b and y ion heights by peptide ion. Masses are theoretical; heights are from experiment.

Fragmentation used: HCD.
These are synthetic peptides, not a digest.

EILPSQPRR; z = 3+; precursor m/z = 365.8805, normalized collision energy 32
175.119 2387 = y1; 214.640 119 = y3^2
243.134 286 = b2; 278.669 274 = y4^2
322.185 2412 = y5^2; 331.220 54 = y2
370.712 9999 = y6^2; 427.254 2019 = y7^2
428.273 795 = y3; 461.261 35 = b8^2
483.796 61 = y8^2; 540.303 109 = b5
556.331 193 = y4; 643.363 723 = y5
740.416 230 = y6

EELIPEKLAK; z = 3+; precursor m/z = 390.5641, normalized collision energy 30
147.113 1047 = y1; 218.150 596 = y2
259.092 320 = b2; 331.234 828 = y3
343.216 9999 = y6^2; 399.758 428 = y7^2
459.329 1299 = y4; 588.372 1886 = y5
685.424 4069 = y6

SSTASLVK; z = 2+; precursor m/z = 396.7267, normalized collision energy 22
147.113 1021 = y1; 175.071 3640 = b2
246.181 530 = y2; 276.119 112 = b3
309.695 968 = y6^2; 347.156 61 = b4
353.211 446 = y7^2; 359.265 236 = y3
446.297 1730 = y4; 517.334 3432 = y5
547.272 72 = b6; 618.382 9999 = y6
646.341 21 = b7; 705.414 1631 = y7

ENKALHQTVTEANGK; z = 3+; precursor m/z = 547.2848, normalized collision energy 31
147.113 1302 = y1; 204.134 2331 = y2
244.093 747 = b2; 310.156 350 = y6^2
318.177 1815 = y3; 347.188 943 = b6^2
372.188 693 = b3; 389.214 3051 = y4
411.217 867 = b7^2; 443.225 521 = b4
461.741 536 = b8^2; 474.243 441 = y9^2
511.275 132 = b9^2; 518.257 2732 = y5
542.773 2069 = y10^2; 556.309 206 = b5
561.799 127 = b10^2; 599.315 1006 = y11^2
619.305 9999 = y6; 626.320 1304 = b11^2
634.833 2878 = y12^2; 661.839 142 = b12^2
693.368 1723 = b6; 698.881 2632 = y13^2
718.373 4480 = y7; 747.371 182 = b14^2
755.902 476 = y14^2; 819.421 6244 = y8
821.426 756 = b7; 947.479 1904 = y9
1084.538 203 = y10

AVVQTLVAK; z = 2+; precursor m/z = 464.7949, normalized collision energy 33
147.113 6093 = y1; 171.113 9999 = b2
218.150 3493 = y2; 270.181 478 = b3
317.218 2971 = y3; 430.302 1639 = y4
531.350 5790 = y5; 659.409 6708 = y6
758.477 9970 = y7